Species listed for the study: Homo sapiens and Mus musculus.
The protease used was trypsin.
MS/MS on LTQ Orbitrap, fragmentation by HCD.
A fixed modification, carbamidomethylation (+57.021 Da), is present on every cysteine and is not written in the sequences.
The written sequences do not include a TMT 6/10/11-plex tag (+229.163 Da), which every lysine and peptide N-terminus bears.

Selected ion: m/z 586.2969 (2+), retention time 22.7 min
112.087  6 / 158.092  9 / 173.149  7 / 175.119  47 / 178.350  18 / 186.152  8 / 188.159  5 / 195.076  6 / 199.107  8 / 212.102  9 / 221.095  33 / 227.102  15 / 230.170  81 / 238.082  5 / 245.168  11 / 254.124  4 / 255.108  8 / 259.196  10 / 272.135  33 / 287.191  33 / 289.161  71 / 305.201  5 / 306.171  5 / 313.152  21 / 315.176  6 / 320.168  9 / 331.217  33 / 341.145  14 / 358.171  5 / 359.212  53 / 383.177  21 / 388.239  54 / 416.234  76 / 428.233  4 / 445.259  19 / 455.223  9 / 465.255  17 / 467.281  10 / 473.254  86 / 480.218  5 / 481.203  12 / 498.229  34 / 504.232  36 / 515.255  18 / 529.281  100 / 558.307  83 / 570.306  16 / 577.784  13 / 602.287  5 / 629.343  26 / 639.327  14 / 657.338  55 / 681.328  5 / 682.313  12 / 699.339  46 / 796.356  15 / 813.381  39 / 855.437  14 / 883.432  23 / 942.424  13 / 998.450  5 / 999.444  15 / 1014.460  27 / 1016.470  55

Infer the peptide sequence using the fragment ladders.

Neutral precursor mass: 1170.579 Da, from m/z 586.2969 at charge 2+.

Here is the y series, read from the C-terminus and starting from water plus a proton (19.018):
y1 175.119: +156.101 = R
y2 289.161: +114.042 = N
y4 515.255: +226.094 = a gap that could be E + P
y5 602.287: +87.032 = S
y6 699.339: +97.052 = P
y7 813.381: +114.042 = N
Delta (MH+ - last y): 358.21 = E with the terminal +229.16

b series | from N-terminus | start H+ (1.007):
b1 359.212: +358.205 = E with the terminal +229.16
b2 473.254: +114.042 = N
b3 570.306: +97.052 = P
b4 657.338: +87.032 = S
b6 883.432: +226.094 = a gap that could be E + P
End of the b ladder to MH+ - H2O: 270.14 = a gap that could be N + R

From these steps alone: ENPS(226.094 Da)NR.

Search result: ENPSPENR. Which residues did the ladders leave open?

PE weighs 226.095, for the gap of 226.094.
Peptide mass: 1170.583 Da (calculated).

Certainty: 0.99
Fragment ions: immonium R-NH3 112.087, y1-NH3+ 158.092, y1+ 175.119, internal PE-CO 199.107, internal NP 212.102, internal PE 227.102, intact tag 230.170, y2-NH3+ 272.135, y2+ 289.161, a1+ 331.217, internal PEN 341.145, b1+ 359.212, a2+ 445.259, b2+ 473.254, y4-NH3+ 498.229, y4+ 515.255, b3+ 570.306, prec-NH3++ 577.784, y5+ 602.287, a4+ 629.343, b4-H2O+ 639.327, b4+ 657.338, y6-H2O+ 681.328, y6-NH3+ 682.313, y6+ 699.339, y7-NH3+ 796.356, y7+ 813.381, a6+ 855.437, b6+ 883.432